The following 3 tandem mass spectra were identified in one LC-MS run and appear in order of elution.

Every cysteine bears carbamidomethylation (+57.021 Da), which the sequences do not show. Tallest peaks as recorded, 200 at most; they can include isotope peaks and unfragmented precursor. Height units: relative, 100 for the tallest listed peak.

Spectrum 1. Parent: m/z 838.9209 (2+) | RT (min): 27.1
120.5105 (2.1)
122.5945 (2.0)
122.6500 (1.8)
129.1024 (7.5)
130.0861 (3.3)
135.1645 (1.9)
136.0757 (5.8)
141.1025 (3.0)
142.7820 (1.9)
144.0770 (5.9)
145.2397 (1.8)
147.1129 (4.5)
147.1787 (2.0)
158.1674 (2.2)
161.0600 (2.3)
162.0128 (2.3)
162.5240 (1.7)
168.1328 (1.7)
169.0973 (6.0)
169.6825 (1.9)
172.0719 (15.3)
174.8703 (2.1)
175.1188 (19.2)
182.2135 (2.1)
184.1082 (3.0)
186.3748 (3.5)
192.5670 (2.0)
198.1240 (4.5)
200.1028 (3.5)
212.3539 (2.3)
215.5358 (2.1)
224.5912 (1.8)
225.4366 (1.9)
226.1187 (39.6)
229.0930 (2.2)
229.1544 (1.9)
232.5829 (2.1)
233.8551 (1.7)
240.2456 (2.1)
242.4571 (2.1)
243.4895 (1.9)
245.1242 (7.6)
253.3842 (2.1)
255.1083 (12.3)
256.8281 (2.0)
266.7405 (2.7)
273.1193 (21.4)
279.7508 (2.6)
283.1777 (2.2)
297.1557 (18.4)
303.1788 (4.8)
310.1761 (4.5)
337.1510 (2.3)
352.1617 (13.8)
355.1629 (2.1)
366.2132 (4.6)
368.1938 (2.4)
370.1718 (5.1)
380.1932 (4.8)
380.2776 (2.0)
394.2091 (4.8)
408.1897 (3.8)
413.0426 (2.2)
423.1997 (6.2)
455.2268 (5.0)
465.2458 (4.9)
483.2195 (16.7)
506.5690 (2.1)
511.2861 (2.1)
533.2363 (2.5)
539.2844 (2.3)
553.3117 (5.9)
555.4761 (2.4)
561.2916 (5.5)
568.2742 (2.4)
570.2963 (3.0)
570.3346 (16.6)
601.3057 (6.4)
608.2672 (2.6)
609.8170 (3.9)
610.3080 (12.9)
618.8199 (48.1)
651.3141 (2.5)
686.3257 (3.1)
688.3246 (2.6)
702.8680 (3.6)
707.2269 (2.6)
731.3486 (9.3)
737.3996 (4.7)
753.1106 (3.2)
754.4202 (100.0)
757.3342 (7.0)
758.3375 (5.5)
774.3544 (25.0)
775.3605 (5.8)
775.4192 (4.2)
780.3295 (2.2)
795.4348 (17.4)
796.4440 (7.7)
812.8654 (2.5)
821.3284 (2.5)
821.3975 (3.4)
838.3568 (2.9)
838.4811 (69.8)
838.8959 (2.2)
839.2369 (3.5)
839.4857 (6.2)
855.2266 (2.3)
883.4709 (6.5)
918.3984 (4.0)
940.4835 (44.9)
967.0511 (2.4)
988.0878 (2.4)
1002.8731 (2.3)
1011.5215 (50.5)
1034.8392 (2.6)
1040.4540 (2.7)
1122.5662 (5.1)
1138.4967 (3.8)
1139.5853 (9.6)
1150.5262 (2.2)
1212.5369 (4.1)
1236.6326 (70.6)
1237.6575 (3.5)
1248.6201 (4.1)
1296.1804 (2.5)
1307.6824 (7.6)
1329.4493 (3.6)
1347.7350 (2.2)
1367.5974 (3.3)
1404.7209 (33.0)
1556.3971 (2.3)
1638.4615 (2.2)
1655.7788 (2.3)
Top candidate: (carb)-GATPAPQAGEPSPGLGAR - 99%
Mods: carbamylation on the N-terminus
Elemental formula: C70H113N23O25
Theoretical neutral mass: 1675.8278 Da
Precursor error: -0.3 ppm
Bonds covered: 12 of 17
Organism: Homo sapiens
Precursor neutral mass: 1675.827 Da
Stretches of unproven order: G1-A2, P11-S12, P13-L15, G16-A17
Fragment assignments:
  754.4202 y8
  1236.6326 y13
  1011.5215 y11
  618.8199 y13^2
  940.4835 y10
  226.1187 internal-PQ
  1404.7209 y15
  273.1193 b3
  175.1188 y1
  297.1557 internal-APQ
  483.2195 internal-PQAGE
  570.3346 y6
  172.0719 b2
  352.1617 b4-18
  610.3080 y13-17^2
  255.1083 b3-18
  1139.5853 y12
  245.1242 a3
  883.4709 y9
  423.1997 b5-18
  169.0973 internal-PA
  144.0770 a2
  553.3117 y6-17
  561.2916 y12-18^2
  370.1718 b4
  465.2458 internal-PAPQA
  303.1788 y3
  394.2091 internal-PAPQ
  737.3996 y8-17
  198.1240 internal-PQ-28
  609.8170 y13-18^2
  702.8680 y15^2
  200.1028 internal-QA
  141.1025 internal-PA-28
  570.2963 y12^2
  368.1938 internal-APQA
  355.1629 internal-AGEP

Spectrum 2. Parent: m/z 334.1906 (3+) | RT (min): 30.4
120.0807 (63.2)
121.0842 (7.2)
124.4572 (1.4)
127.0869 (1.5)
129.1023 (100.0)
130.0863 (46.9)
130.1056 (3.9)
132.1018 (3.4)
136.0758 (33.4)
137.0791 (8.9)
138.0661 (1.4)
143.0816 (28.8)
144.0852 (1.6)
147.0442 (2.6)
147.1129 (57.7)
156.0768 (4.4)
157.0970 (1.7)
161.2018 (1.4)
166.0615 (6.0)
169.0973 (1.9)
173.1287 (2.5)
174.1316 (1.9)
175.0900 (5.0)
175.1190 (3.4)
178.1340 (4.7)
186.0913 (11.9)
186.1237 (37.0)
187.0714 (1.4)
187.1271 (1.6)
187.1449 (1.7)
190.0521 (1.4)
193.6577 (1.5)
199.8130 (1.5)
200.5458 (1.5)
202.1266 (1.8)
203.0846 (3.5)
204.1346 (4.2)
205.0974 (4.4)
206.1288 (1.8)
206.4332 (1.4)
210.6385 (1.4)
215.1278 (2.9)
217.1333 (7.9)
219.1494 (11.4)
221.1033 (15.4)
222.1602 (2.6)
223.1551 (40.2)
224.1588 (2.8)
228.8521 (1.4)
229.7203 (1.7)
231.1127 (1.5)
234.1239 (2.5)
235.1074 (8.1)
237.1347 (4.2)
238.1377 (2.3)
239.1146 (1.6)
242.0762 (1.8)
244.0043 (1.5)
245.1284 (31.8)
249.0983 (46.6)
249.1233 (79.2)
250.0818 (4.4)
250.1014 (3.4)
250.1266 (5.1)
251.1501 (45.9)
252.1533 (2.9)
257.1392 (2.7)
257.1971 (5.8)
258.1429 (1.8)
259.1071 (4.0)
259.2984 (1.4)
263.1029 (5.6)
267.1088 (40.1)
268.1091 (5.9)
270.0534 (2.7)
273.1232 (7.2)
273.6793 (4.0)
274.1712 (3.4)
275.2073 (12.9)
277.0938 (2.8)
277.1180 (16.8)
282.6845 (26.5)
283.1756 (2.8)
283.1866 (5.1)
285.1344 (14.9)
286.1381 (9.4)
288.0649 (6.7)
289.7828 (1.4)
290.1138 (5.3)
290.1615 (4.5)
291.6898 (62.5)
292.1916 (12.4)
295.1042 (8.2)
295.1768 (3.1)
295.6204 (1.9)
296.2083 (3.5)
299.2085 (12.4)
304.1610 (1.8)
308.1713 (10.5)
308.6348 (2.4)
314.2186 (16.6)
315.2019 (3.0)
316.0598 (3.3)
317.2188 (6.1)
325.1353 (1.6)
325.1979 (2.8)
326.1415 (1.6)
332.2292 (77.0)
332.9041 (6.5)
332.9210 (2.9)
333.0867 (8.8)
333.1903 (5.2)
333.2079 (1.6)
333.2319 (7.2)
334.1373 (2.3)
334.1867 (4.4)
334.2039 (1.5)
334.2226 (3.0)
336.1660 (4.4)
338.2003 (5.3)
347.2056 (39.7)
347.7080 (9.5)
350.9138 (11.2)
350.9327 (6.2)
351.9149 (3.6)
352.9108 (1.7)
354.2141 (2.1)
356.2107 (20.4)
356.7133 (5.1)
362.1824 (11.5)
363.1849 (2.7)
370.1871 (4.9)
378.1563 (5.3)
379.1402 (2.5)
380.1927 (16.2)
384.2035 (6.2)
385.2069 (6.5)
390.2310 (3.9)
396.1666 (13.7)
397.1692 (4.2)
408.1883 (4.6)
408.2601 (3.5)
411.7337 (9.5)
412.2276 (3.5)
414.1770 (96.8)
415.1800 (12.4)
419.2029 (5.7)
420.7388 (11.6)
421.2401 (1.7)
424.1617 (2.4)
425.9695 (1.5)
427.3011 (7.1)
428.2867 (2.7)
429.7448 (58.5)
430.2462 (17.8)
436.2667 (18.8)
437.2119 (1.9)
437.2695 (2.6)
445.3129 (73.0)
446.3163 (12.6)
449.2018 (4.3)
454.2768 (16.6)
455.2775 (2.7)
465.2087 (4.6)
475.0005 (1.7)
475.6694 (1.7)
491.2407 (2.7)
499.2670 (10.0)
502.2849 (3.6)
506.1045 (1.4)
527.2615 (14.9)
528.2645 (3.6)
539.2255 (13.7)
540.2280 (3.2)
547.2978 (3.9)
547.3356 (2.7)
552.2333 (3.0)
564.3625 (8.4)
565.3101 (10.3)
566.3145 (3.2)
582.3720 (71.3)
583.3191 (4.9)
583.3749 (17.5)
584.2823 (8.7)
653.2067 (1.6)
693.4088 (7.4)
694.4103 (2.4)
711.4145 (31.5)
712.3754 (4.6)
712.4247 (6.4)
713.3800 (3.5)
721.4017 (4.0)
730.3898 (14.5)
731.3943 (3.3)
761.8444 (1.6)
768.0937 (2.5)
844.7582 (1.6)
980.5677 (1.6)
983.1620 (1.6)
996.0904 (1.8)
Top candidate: (carb)-VFEHIGKK - 99%
Mods: carbamylation on the N-terminus
Elemental formula: C46H73N13O12
Theoretical neutral mass: 999.5502 Da
Precursor error: -0.2 ppm
Bonds covered: 7 of 7
Organism: Homo sapiens
Precursor neutral mass: 999.550 Da
Stretches of unproven order: none
Fragment assignments:
  129.1023 y1-18
  414.1770 internal-FEH
  332.2292 y3
  445.3129 y4
  582.3720 y5
  120.0807 Imm-F
  291.6898 y5^2
  429.7448 y7^2
  147.1129 y1
  130.0863 y1-17
  347.2056 y6-18^2
  711.4145 y6
  143.0816 b1
  356.2107 y6^2
  436.2667 internal-HIGK
  430.2462 y7^2+i
  583.3749 y5+i
  314.2186 y3-18
  380.1927 internal-EHI
  527.2615 internal-FEHI
  396.1666 internal-FEH-18
  275.2073 y2
  446.3163 y4+i
  415.1800 internal-FEH+i
  292.1916 y5^2+i
  299.2085 internal-IGK
  420.7388 y7-18^2
  362.1824 internal-EHI-18
  308.1713 internal-HIG
  347.7080 y6-18^2+i
  693.4088 y6-18
  121.0842 Imm-F+i
  427.3011 y4-18
  257.1971 y2-18
  356.7133 y6^2+i
  397.1692 internal-FEH-18+i
  130.1056 y1-18+i
  528.2645 internal-FEHI+i
  315.2019 y3-17
  283.1756 y5-17^2
  363.1849 internal-EHI-18+i
  428.2867 y4-17
  437.2695 internal-HIGK+i
  694.4103 y6-18+i
  437.2119 internal-EHIG
  421.2401 y7-18^2+i
  144.0852 b1+i

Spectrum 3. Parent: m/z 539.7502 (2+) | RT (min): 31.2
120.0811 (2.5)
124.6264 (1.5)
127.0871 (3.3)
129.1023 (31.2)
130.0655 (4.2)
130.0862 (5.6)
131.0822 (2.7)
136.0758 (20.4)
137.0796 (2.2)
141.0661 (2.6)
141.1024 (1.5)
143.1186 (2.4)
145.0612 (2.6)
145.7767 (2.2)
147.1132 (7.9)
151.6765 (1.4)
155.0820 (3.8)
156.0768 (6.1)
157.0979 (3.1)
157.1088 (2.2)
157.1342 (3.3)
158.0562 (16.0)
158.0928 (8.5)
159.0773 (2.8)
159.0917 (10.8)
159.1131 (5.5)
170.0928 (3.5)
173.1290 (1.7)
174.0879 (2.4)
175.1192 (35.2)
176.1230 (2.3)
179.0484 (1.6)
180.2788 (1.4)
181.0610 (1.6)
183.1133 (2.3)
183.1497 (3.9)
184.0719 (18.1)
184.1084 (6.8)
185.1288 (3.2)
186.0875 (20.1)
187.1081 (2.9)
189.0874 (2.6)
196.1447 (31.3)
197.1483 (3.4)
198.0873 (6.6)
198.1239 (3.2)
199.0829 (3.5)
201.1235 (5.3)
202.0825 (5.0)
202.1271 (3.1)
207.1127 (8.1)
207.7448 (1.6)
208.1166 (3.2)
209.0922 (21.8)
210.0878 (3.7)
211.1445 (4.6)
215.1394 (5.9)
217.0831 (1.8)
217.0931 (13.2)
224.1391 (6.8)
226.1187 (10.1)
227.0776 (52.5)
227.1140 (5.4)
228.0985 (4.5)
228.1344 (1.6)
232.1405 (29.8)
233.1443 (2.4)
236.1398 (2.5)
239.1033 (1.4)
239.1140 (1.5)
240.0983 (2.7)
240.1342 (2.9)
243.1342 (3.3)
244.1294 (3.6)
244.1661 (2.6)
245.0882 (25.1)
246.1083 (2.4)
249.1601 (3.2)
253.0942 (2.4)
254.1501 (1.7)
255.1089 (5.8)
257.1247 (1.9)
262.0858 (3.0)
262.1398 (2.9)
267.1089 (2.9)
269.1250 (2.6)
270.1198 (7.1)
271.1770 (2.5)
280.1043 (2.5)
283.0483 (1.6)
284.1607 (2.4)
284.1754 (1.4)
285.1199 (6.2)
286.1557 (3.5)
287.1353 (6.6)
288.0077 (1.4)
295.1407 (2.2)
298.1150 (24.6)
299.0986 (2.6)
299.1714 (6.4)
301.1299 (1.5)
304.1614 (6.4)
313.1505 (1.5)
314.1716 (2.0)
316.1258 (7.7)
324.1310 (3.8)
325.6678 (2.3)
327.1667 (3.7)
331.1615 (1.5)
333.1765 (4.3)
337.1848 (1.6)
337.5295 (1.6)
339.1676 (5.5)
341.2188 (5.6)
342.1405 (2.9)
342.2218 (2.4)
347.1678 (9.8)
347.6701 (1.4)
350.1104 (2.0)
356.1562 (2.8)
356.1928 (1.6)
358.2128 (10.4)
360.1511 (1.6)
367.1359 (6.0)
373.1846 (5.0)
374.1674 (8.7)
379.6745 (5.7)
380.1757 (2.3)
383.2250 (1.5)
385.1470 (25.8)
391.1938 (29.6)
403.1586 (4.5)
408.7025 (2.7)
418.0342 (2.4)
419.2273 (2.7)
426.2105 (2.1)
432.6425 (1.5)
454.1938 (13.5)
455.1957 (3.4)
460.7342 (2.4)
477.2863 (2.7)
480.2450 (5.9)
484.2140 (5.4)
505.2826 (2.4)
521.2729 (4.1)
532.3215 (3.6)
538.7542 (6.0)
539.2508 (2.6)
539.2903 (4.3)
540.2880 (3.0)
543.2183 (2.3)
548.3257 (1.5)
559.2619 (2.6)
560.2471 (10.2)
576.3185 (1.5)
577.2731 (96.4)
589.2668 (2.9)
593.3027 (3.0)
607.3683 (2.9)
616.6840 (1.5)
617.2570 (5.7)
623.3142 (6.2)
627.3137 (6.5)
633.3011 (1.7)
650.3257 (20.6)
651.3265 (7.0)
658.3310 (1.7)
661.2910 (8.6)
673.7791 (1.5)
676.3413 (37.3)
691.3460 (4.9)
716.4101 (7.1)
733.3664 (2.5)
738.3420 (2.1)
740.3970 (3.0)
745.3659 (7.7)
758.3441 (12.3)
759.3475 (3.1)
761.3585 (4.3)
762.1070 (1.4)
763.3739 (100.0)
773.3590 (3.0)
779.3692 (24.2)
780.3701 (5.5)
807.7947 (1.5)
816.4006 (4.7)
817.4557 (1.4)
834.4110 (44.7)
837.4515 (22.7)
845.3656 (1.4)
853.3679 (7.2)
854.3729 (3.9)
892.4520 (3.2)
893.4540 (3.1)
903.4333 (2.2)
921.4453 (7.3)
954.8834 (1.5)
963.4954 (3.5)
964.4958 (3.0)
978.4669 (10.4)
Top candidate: (carb)-GGSASVWSER - 99%
Mods: carbamylation on the N-terminus
Elemental formula: C44H67N15O17
Theoretical neutral mass: 1077.4839 Da
Precursor error: +1.8 ppm
Bonds covered: 9 of 9
Organism: Homo sapiens
Precursor neutral mass: 1077.486 Da
Stretches of unproven order: none
Fragment assignments:
  763.3739 y6
  577.2731 y4
  227.0776 b3-18
  834.4110 y7
  676.3413 y5
  175.1192 y1
  391.1938 y3
  385.1470 b5-18
  245.0882 b3
  298.1150 b4-18
  158.0562 b2
  217.0931 a3
  159.0917 Imm-W
  978.4669 y9
  560.2471 y4-17
  374.1674 y3-17
  158.0928 y1-17
  745.3659 y6-18
  316.1258 b4
  921.4453 y8
  287.1353 y2-17
  304.1614 y2
  159.1131 internal-SV-28
  484.2140 b6-18
  373.1846 y3-18
  816.4006 y7-18
  228.0985 internal-SAS-18
  403.1586 b5
  286.1557 internal-VW
  187.1081 internal-SV
  159.0773 internal-SA
  408.7025 y7-18^2
  131.0822 internal-SA-28
  145.0612 internal-GS
  141.0661 internal-SA-18
  559.2619 y4-18
  189.0874 internal-SE-28
  246.1083 internal-SAS
  176.1230 y1+i
  903.4333 y8-18
  157.1088 y1-18
  217.0831 internal-SE
  658.3310 y5-18

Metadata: In terms of species, the sample is from Homo sapiens. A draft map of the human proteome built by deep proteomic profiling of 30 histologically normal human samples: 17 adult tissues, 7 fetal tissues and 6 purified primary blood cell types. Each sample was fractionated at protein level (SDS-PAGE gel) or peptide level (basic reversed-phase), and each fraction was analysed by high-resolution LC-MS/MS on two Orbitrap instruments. Sample conditions: clinical group: histologically normal; time: adult; material: monocytes; extract: basic reversed-phase peptide fractionation; method: basic reversed-phase fractionation, LTQ Orbitrap Elite; fraction: 26. Digestion enzyme: trypsin. The data were collected using HCD fragmentation.